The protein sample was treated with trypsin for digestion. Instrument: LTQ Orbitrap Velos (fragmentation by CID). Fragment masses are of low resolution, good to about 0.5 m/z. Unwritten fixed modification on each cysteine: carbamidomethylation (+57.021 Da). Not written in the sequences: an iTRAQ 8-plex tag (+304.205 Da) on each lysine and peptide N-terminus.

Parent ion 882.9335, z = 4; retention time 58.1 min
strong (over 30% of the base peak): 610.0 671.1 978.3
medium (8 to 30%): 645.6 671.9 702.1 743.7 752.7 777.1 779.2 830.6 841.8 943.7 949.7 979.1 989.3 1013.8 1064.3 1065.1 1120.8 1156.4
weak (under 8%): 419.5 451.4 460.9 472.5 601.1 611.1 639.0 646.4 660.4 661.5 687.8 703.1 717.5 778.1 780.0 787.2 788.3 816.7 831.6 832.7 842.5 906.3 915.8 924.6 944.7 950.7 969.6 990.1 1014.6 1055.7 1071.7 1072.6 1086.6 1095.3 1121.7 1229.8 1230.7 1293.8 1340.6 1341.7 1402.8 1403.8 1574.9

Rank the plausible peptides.
NLQGLLQM[Oxidation]AITAGSEEPDPPPEPM[Oxidation]SEERR [0.99]

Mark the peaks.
{"y11^2": 671.1, "y17^2": 978.3, "b8^2": 610.0, "y19^2": 1064.3, "b9^2": 645.6, "b5": 830.6, "y18^2": 1013.8, "y13^2": 777.1, "y14^2": 841.8, "b6": 943.7, "b16^2": 989.3, "y20^2": 1120.8, "b10^2": 702.1, "b11^2": 752.7, "y16^2": 949.7, "y21^2": 1156.4, "b18^2": 1095.3, "b10": 1402.8, "y11": 1340.6, "y11 iso1": 1341.7, "b5 iso1": 831.6, "b3": 660.4, "b6 iso1": 944.7, "y22^2": 1229.8, "b10 iso1": 1403.8, "b4": 717.5, "b7": 1071.7, "b7 iso1": 1072.6, "b3 iso1": 661.5, "b15^2": 924.6, "b1": 419.5, "b12": 1574.9, "y23^2": 1293.8, "y7^2": 460.9}

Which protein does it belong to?
Hsp70-binding protein 1 (Hspbp1, Q6IMX7, Rattus norvegicus), residues 42 to 70.

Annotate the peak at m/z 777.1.
Peak at m/z 777.1, assigned y13^2: the last 13 residues (PDPPPEPMSEERR), charge 2+.

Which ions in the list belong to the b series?
b1, b3, b4, b5, b6, b7, b8, b9, b10, b11, b12, b15, b16 and b18.

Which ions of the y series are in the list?
y7, y11, y13, y14, y16, y17, y18, y19, y20, y21, y22 and y23.